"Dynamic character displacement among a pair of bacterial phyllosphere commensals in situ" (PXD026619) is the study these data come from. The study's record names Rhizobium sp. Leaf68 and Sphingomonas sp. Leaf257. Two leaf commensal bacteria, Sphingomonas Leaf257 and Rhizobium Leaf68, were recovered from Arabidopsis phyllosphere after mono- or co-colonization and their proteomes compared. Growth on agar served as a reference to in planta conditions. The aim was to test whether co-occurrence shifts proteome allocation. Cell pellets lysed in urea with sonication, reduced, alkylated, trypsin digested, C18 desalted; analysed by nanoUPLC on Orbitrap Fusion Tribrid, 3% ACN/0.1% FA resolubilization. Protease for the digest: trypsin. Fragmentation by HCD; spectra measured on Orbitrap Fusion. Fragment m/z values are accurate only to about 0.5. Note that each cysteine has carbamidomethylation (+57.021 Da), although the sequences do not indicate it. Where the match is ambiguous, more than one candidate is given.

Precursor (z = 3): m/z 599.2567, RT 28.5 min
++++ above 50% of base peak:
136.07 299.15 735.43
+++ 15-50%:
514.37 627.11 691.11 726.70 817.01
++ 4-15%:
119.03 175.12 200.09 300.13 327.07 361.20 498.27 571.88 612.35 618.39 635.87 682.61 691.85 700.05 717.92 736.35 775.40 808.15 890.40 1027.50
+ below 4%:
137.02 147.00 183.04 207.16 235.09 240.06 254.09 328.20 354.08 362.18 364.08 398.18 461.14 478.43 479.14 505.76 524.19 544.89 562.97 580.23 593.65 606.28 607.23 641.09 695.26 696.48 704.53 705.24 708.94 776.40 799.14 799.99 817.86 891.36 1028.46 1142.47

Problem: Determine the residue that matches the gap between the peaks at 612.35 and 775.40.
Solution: A residue mass of 163.06, that of tyrosine (Y), matches the observed gap of 163.05.

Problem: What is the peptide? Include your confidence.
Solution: YYAQQDHDYNHWR [confident]

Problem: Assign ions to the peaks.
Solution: y1 +R = 175.12; y2 +W = 361.20; y3 +H = 498.27; y4 +N = 612.35; y5 +Y = 775.40; y6 +D = 890.40; y7 +H = 1027.50; y7++ = 514.37; y8 +D = 1142.47; y8++ = 571.88; y9++ +Q = 635.87; y10++ +Q = 700.05; y11++ +A = 735.43; y12++ +Y = 817.01; b2 +YY = 327.07; b3 +A = 398.18; a2 = 299.15; y9-H2O++ or y9-NH3++ = 627.11; y10-H2O++ or y10-NH3++ = 691.11; y11-H2O++ or y11-NH3++ = 726.70; immonium Y = 136.07; y2 13C = 362.18; y5 13C = 776.40; y6 13C = 891.36; y7 13C = 1028.46

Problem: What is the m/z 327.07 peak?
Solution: Peak at m/z 327.07, assigned b2: the first 2 residues (YY), charge 1+.

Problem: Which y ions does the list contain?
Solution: y1, y2, y3, y4, y5, y6, y7, y8, y9, y10, y11 and y12.

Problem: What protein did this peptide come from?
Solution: DUF2171 domain-containing protein (N4G62_07690, A0ABU5LPN5, Sphingomonas sanguinis), residues 226 to 238 (not unique: other genes encoding it, 4).